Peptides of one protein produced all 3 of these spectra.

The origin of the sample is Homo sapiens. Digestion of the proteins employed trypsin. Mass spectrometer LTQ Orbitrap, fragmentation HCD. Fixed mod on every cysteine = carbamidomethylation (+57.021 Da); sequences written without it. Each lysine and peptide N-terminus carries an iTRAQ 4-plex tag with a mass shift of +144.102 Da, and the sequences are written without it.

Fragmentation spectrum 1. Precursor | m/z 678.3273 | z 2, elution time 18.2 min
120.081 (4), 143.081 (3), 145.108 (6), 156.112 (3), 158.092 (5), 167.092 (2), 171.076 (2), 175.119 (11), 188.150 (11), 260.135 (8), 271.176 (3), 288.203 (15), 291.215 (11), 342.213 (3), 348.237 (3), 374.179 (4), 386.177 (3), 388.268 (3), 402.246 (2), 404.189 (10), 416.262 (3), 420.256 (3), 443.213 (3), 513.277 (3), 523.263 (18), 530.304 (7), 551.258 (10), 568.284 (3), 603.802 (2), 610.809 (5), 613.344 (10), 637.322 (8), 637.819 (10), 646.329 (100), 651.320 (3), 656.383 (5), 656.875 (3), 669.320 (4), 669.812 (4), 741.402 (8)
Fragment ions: y1 at 175.119 | y2 at 288.203 | y3 at 416.262 | y4 at 530.304 | b1 at 260.135 | b3 at 404.189 | b4 at 551.258 | y1-NH3 at 158.092 | y2-NH3 at 271.176 | y4-NH3 at 513.277 | y5-CH4SO at 613.344 | y6-CH4SO at 741.402 | b3-H2O at 386.177 | a4 at 523.263 | prec-CH4SO^2+ at 646.329 | prec-H2O^2+ at 669.320 | prec-NH3^2+ at 669.812 | immonium F at 120.081 | whole tag at 145.108
Best candidate: DSGFQM(+15.99)NQLR
How sure: secure

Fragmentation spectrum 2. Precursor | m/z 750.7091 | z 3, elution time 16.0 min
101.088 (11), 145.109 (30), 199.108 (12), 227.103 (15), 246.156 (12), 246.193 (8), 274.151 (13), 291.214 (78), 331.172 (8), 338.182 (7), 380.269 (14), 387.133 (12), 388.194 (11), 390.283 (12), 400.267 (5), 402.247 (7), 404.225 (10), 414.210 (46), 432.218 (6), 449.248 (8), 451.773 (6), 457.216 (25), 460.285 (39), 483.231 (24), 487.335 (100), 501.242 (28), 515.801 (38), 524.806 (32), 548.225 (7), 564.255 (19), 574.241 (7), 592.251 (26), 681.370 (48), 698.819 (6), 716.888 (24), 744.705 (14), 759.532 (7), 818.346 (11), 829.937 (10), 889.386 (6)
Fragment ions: y1 at 291.214 | y2 at 390.283 | y3 at 487.335 | y4 at 759.532 | y4^2+ at 380.269 | y5^2+ at 460.285 | y6^2+ at 524.806 | y9^2+ at 681.370 | y10^2+ at 716.888 | y12^2+ at 829.937 | b1 at 274.151 | b2 at 331.172 | b3 at 432.218 | b4 at 592.251 | b6 at 818.346 | b7 at 889.386 | y5-NH3^2+ at 451.773 | y6-H2O^2+ at 515.801 | b3-H2O at 414.210 | b4-H2O at 574.241 | a1 at 246.156 | a3 at 404.225 | a4 at 564.255 | prec-H2O^3+ at 744.705 | int. PT at 199.108 | int. PE at 227.103 | int. CPE at 387.133 | whole tag at 145.109
Best candidate: EGTCPEAPTDECKPVK
How sure: secure

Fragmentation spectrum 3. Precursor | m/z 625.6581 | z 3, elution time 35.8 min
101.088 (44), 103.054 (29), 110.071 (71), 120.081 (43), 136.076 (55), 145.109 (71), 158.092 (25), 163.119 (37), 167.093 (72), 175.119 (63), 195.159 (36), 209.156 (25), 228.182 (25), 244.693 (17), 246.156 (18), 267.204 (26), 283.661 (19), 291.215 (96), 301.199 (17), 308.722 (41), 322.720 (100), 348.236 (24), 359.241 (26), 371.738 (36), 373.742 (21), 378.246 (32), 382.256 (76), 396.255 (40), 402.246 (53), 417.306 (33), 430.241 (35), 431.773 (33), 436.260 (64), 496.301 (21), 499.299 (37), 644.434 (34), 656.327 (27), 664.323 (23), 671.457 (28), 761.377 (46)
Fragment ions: y1 at 175.119 | y2 at 246.156 | y3 at 359.241 | y4 at 496.301 | y5 at 656.327 | b1 at 417.306 | b1^2+ at 209.156 | b4^2+ at 371.738 | b5^2+ at 436.260 | y1-NH3 at 158.092 | immonium H at 110.071 | immonium Y at 136.076 | whole tag at 145.109
Best candidate: KPVEEYANCHLAR
How sure: probable

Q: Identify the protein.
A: Serotransferrin (TF, P02787).

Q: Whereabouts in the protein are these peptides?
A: DSGFQMNQLR (123-132), EGTCPEAPTDECKPVK (347-362), KPVEEYANCHLAR (588-600).

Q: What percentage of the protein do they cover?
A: They cover 6% of the protein, 39 of its 698 residues.